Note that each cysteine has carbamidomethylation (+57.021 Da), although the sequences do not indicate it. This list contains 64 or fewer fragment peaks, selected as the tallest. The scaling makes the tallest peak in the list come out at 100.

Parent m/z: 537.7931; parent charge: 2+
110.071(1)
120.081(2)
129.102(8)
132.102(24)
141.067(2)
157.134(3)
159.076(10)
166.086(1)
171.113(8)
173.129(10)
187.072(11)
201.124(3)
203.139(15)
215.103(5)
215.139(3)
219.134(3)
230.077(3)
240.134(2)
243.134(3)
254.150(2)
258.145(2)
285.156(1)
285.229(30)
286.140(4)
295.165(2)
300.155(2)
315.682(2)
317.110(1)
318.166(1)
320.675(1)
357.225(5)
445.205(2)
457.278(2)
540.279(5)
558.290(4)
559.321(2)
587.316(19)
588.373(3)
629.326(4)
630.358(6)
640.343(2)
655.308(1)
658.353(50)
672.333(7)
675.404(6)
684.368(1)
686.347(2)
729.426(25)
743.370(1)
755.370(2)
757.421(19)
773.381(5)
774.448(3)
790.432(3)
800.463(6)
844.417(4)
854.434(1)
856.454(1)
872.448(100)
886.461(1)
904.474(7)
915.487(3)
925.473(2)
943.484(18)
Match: GINDSKLAGSL 0.98
Molecular formula: C45H79N13O17; Error: -0.0 ppm; Bonds covered: 6 of 10; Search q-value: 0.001
Annotation:
132.102: y1
219.134: y2
588.373: y6
675.404: y7
790.432: y8
904.474: y9
171.113: b2
285.156: b3
856.454: b9
943.484: b10
201.124: y2-H2O
258.145: y3-H2O
886.461: y9-H2O
925.473: b10-H2O
915.487: a10
Looks chimeric with: SIRTEAVDAL, charge 2, m/z 537.79; its peaks: y2 203.139, y3 318.166, b3 357.225, b5 587.316, b6 658.353, b7 757.421, b8 872.448

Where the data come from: Material from Caenorhabditis elegans was analysed. The digest was prepared with chymotrypsin.